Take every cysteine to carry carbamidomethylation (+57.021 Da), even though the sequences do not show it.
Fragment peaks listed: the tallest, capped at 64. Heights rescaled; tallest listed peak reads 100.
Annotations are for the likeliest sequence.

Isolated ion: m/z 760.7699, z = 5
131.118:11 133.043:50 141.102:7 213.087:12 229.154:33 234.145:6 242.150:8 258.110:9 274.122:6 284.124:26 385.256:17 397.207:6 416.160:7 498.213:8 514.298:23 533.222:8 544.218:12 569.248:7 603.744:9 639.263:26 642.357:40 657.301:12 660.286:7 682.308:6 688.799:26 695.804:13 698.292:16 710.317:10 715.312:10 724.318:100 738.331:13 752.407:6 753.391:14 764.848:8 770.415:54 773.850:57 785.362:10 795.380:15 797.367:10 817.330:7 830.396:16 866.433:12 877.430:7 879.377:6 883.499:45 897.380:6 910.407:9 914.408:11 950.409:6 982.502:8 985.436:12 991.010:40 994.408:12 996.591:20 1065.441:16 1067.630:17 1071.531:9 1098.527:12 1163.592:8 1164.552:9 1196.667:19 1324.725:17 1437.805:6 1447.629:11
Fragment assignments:
* 229.154 = y2 +PI
* 385.256 = y3 +R
* 514.298 = y4 +E
* 642.357 = y5 +Q
* 770.415 = y6 +Q
* 883.499 = y7 +L
* 996.591 = y8 +L
* 1196.667 = y10 +EA
* 1324.725 = y11 +Q
* 1437.805 = y12 +L
* 991.010 = y17(2+)
* 284.124 = b3 +APD
* 879.377 = b9
* 950.409 = b10 +A
* 1065.441 = b11 +D
* 533.222 = b11(2+)
* 639.263 = b13(2+) +PD
* 695.804 = b14(2+) +L
* 1447.629 = b15 +G
* 724.318 = b15(2+)
* 773.850 = b16(2+) +V
* 830.396 = b17(2+) +L
* 910.407 = b18(2+) +C
* 752.407 = y6-18
* 753.391 = y6-17
* 982.502 = y17-17(2+)
* 715.312 = b15-18(2+)
* 764.848 = b16-18(2+)
* 141.102 = a2
* 213.087 = internal-PD
* 242.150 = internal-QL
* 258.110 = internal-QE
* 274.122 = internal-CL
* 416.160 = internal-CPTG
* 544.218 = internal-PTGCQ
* 657.301 = internal-PTGCQL
* 133.043 = imm C(cam)
Call: APDAGGCLHADPDLGVLCPTGCQLQEALLQQERPI
Reliability: confident, 99%
Modified residues: only the fixed ones | Calculated mass: 3798.8128 Da | Error: +0.1 ppm | Intensity explained: 73% | Bonds covered: 20 of 34 | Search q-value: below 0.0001 | Protein: Fibrinogen beta chain (FGB, P02675) | Position in protein: 89-123 | Protein's organism: Homo sapiens | Neutral mass: 3798.813 Da | Order taken from the database: A1-D3, A4-H9, P12-D13, P19-Q23, E26-A27, P34-I35

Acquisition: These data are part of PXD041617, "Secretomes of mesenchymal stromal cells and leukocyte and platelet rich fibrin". The biological source of the sample is Homo sapiens. Conditions of this sample: material: L-PRF conditioned medium; extract: conditioned medium, 3 kDa ultrafiltration. The proteins were cleaved with trypsin. Fragmentation by HCD; spectra measured on LTQ Orbitrap Elite.